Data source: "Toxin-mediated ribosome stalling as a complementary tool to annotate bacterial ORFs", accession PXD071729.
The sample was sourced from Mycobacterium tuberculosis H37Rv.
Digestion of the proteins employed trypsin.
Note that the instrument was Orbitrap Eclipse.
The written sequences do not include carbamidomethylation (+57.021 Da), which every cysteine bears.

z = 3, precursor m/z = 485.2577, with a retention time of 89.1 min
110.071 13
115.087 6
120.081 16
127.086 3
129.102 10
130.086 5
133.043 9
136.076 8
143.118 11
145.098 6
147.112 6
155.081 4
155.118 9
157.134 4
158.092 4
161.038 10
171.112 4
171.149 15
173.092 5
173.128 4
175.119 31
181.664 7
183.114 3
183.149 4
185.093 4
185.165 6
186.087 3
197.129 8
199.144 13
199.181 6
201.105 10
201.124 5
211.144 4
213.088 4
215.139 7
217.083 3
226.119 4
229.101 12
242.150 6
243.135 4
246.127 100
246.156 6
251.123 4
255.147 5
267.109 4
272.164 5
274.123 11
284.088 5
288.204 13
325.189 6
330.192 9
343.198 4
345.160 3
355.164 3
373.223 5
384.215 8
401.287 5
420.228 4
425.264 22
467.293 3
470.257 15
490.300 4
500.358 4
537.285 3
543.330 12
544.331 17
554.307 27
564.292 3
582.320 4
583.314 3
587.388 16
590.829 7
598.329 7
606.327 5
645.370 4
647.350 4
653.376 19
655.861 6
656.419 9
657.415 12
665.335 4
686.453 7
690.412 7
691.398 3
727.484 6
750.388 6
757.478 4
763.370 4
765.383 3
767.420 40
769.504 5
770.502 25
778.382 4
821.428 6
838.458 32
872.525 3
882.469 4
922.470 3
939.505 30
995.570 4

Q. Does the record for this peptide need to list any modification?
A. The answer is no.

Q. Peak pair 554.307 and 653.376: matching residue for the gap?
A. They sit 99.069 apart, and that matches valine (V) (residue mass 99.068).

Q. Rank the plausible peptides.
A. CIAGLTANVEHLR (high)

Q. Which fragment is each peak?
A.
imm. H: 110.071
a1: 133.043
internal-GL-CO: 143.118
internal-TA-CO: 145.098
internal-TA-H2O: 155.081
y1-NH3: 158.092
internal-GL: 171.112
internal-TA: 173.092
y1: 175.119
internal-AN: 186.087
internal-LT-H2O: 197.129
internal-LT: 215.139
internal-IAG: 242.150
a2: 246.127
internal-EH: 267.109
internal-GLT: 272.164
b2: 274.123
y2: 288.204
internal-AGLT: 343.198
b3: 345.160
y6++: 384.215
y3: 425.264
y8++: 470.257
y4-NH3: 537.285
y4: 554.307
y11-NH3++: 582.320
y11++: 590.829
y5: 653.376
y6-NH3: 750.388
y6: 767.420
y7-NH3: 821.428
y7: 838.458
y8-NH3: 922.470
y8: 939.505

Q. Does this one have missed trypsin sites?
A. No.

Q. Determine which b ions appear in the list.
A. b2 and b3.

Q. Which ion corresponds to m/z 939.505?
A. That peak, m/z 939.505, is y8: the last 8 residues (TANVEHLR), charge 1+.

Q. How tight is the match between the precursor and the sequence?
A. Taking 485.2575 as the calculated m/z, the error equals +0.4 ppm.